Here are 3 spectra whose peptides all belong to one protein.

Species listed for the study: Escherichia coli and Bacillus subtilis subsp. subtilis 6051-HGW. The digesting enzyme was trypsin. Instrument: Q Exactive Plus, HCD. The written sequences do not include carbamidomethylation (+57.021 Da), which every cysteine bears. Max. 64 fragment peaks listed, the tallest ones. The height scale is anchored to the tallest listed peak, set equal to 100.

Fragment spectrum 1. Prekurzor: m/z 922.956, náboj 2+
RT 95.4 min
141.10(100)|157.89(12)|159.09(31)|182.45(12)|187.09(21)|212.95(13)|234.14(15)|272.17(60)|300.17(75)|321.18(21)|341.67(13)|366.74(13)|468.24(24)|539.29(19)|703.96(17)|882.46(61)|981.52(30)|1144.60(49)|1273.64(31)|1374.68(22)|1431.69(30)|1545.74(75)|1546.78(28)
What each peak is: y2 +SK 234.14, y3 +S 321.18, y4 +F 468.24, y5 +A 539.29, y8 +ETI 882.46, y9 +V 981.52, y10 +Y 1144.60, y11 +E 1273.64, y12 +T 1374.68, y13 +G 1431.69, y14 +N 1545.74, b2 +IW 300.17, a2 272.17, imm W 159.09
Best match: IWNGTEYVETIAFSSK
How sure: 99%
Next best: none

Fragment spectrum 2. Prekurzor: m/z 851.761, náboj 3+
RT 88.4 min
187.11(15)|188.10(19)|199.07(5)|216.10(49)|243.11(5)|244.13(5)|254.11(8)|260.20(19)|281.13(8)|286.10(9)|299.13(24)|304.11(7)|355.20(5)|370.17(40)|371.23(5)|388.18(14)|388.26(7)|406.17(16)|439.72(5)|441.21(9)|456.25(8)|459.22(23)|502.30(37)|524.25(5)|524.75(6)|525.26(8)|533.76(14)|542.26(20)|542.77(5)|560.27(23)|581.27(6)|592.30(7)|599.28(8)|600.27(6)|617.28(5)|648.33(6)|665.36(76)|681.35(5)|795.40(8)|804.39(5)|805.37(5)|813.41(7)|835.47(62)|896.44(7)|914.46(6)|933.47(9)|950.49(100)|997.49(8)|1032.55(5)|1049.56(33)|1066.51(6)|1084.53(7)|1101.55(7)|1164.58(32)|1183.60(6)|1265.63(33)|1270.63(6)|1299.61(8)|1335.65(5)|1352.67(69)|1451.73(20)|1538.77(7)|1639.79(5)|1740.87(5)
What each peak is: y2 +IK 260.20, y3 +Q 388.26, y4 +N 502.30, y5 +Y 665.36, y7 +GI 835.47, y8 +D 950.49, y9 +V 1049.56, y10 +D 1164.58, y11 +T 1265.63, y12 +S 1352.67, y13 +V 1451.73, y14 +S 1538.77, y15 +T 1639.79, y16 +T 1740.87, b2 +NT 216.10, b4 +TA 388.18, b5 +A 459.22, b6 +T 560.27, b7 +G 617.28, b9 +PV 813.41, b10 +T 914.46, y3-NH3 371.23, y5-NH3 648.33, y8-NH3 933.47, y12-NH3 1335.65, b2-NH3 199.07, b3-H2O 299.13, b4-H2O 370.17, b5-H2O 441.21, b6-H2O 542.26, b7-H2O 599.28, b7-NH3 600.27, b9-H2O 795.40, b10-H2O 896.44, b12-H2O 1084.53, b13-H2O 1183.60, b14-H2O 1270.63, a2 188.10, internal-SV 187.11, internal-NQ 243.11, internal-TAA 244.13, internal-STD-H2O 286.10, internal-STD 304.11, internal-TGPV 355.20, internal-YNQ 406.17
Best match: NTTAATGPVTTSVSTDVDGIYNQIK
How sure: 98%
Next best: none

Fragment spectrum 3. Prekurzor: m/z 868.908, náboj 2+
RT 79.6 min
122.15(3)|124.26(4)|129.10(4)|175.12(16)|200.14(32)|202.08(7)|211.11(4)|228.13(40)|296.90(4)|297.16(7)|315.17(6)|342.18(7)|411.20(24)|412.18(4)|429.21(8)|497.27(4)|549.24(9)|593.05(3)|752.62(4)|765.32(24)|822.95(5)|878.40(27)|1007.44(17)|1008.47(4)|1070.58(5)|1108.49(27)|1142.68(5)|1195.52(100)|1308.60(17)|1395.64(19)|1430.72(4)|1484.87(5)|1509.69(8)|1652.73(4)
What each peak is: y1 +R 175.12, y4 +MQD 549.24, y6 +TD 765.32, y7 +I 878.40, y8 +E 1007.44, y9 +T 1108.49, y10 +S 1195.52, y11 +I 1308.60, y12 +S 1395.64, y13 +N 1509.69, b2 +NL 228.13, b3 +N 342.18, b4 +S 429.21, b2-NH3 211.11, b4-H2O 411.20, b4-NH3 412.18, a2 200.14, internal-NS 202.08, internal-LNS-H2O 297.16, internal-LNS 315.17
Best match: NLNSISTEITDMQDR
How sure: 99%
Next best: none

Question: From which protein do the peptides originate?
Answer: Flagellar hook-associated protein 2 (fliD, P39738, Bacillus subtilis).

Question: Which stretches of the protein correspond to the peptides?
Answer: IWNGTEYVETIAFSSK (171-186), NTTAATGPVTTSVSTDVDGIYNQIK (255-279), NLNSISTEITDMQDR (449-463).

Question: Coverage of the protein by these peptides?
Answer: Residue count: 56 covered of 498 total (11%).